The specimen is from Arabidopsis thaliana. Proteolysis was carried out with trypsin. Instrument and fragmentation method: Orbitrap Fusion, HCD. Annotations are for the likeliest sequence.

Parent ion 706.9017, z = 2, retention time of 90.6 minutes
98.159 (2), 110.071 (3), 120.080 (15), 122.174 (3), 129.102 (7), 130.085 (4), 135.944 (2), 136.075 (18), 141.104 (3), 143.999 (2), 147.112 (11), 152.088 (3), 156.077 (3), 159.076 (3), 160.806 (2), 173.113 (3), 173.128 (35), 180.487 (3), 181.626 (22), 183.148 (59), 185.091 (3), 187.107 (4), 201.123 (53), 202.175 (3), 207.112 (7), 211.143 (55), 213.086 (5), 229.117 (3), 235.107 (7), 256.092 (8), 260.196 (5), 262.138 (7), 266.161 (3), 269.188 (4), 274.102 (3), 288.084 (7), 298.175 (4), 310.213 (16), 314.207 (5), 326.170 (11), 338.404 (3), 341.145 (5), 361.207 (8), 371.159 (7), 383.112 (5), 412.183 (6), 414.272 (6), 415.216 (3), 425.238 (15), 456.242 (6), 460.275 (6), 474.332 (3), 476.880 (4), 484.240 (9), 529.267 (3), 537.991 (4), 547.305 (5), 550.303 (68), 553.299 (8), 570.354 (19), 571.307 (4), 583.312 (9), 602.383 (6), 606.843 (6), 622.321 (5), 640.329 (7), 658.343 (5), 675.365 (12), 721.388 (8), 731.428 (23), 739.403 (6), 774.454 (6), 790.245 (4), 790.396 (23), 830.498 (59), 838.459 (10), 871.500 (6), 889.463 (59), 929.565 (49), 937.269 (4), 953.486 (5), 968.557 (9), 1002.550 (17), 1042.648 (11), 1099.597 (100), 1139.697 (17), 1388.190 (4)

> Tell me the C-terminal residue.
Lysine, K.

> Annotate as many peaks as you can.
m/z 147.11: y1
m/z 260.20: y2
m/z 474.33: y4
m/z 602.38: y5
m/z 731.43: y6
m/z 830.50: y7
m/z 929.57: y8
m/z 1042.65: y9
m/z 1139.70: y10
m/z 570.35: y10++
m/z 159.08: b2
m/z 274.10: b3
m/z 371.16: b4
m/z 484.24: b5
m/z 583.31: b6
m/z 129.10: y1-H2O
m/z 130.09: y1-NH3
m/z 256.09: b3-H2O
m/z 456.24: a5
m/z 310.21: PLV internal
m/z 326.17: DPL internal
m/z 425.24: DPLV internal

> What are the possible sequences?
{"ASDPLVVEQTLLK": "99%"}